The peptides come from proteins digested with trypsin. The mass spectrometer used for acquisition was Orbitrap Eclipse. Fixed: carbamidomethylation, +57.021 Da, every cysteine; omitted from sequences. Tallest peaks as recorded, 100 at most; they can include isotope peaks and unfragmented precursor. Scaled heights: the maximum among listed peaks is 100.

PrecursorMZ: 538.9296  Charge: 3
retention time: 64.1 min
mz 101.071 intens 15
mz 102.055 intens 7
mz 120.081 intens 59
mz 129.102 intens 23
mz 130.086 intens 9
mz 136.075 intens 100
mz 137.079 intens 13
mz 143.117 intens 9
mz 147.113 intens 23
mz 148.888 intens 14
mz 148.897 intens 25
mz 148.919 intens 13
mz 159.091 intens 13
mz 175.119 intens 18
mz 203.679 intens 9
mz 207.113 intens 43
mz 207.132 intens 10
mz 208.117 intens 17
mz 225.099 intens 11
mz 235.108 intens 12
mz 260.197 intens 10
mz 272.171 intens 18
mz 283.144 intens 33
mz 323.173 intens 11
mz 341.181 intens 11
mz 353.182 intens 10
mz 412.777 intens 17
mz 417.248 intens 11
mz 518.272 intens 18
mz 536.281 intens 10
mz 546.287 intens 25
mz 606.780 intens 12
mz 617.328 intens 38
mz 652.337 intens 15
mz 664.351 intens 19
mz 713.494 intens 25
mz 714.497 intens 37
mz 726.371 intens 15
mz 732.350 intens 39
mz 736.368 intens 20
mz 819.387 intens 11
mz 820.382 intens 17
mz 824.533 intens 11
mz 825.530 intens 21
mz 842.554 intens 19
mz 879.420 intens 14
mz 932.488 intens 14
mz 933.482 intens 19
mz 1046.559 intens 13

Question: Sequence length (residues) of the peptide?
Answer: 14 residues long.

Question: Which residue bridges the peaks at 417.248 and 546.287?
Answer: Gap of 129.039 observed, consistent with residue mass 129.043 for glutamate (E).

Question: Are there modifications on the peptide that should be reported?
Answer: Negative.

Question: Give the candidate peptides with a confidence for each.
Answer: HSPLTAEFDAELER (very strong, 99%)

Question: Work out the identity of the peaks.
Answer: {"120.081": "F immonium", "732.350": "y6", "617.328": "y5", "546.287": "y4", "736.368": "b7", "175.119": "y1", "518.272": "b5-H2O", "879.420": "y7", "417.248": "y3", "225.099": "b2", "536.281": "b5", "102.055": "E immonium"}

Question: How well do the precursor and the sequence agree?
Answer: The calculated m/z is 538.9301, so the error is -1.0 ppm.